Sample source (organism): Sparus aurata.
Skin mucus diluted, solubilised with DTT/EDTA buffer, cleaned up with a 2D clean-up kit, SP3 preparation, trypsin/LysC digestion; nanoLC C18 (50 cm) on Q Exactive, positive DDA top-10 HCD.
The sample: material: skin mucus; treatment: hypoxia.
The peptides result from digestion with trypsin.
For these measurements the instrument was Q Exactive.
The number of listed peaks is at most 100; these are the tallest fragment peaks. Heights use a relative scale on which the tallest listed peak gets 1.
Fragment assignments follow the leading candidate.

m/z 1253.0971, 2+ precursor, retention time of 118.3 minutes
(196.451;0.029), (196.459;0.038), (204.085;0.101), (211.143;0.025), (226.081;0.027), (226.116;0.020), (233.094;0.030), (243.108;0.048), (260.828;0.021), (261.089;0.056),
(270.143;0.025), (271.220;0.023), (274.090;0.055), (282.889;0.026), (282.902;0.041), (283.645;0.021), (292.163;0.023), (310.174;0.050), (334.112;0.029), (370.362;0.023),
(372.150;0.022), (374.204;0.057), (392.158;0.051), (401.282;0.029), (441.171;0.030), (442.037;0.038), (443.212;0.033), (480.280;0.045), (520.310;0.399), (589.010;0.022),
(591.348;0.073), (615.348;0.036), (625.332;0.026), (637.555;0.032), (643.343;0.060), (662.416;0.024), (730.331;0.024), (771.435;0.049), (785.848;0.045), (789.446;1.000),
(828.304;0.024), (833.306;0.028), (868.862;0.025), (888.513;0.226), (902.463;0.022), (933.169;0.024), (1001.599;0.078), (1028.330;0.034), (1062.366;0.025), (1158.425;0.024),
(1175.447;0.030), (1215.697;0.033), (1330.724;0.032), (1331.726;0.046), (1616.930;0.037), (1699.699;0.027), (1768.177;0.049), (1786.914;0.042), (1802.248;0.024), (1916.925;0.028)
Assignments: y2 +YK 310.174, y4 +PL 520.310, y5 +A 591.348, y7 +PT 789.446, y8 +V 888.513, y9 +I 1001.599, y11 +DV 1215.697, y12 +D 1330.724, y16 1786.914, b2 +ME 261.089, b7 833.306, b9 +ND 1062.366, b10 +I 1175.447, y2-H2O 292.163, y7-H2O 771.435, b10-NH3 1158.425, b15-NH3 1699.699, a2 233.094, internal PL 211.143, internal NQ 243.108, internal PTA 270.143, internal ENQ 372.150, internal PLY 374.204, internal IDDV 443.212, internal PTAPL 480.280, internal PTAPLY 643.343, y12 isotope 1331.726
Interpretation: MENQSENNDIDDVIVPTAPLYK
How sure: 0.99
Mods: none
Elemental formula: C107H169N27O40S
Calculated monoisotopic mass: 2504.1741 Da
Precursor mass error: +2.2 ppm
Matched intensity: 71%
Cleavages seen: 12 of 21
Organism: Sparus aurata
Residues the ladder does not order: M1-E2, N3-E6, N8-D9, D12-V13, P16-T17, P19-L20, Y21-K22